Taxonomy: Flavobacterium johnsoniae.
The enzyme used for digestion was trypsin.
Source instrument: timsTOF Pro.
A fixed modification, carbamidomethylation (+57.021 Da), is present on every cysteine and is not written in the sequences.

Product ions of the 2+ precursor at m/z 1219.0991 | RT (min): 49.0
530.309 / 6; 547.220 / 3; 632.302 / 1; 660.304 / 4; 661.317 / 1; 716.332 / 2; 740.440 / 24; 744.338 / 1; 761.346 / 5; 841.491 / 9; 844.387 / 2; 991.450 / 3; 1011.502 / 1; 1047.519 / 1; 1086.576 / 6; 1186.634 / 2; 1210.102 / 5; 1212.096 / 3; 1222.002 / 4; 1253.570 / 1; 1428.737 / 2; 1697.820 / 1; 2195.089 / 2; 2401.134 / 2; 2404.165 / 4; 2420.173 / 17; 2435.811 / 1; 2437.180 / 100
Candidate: NETAMLTTFNEVNMTPINQIR
Confidence in the match: probable
Calculated monoisotopic mass: 2436.1777 Da | Precursor mass error: +2.4 ppm | Order taken from the database: N1-A4, T8-F9, N10-V12, N13-M14, P16-I17, N18-R21
Fragment assignments: 530.31 (y(4)), 547.22 (b(5)), 660.30 (b(6)), 740.44 (y(6)), 744.34 (b(7)-NH3), 761.35 (b(7)), 841.49 (y(7)), 844.39 (b(8)-H2O), 991.45 (b(9)-H2O), 1011.50 (y(17)++), 1086.58 (y(9)), 1210.10 (p-H2O++), 1428.74 (y(12)), 2437.18 (p)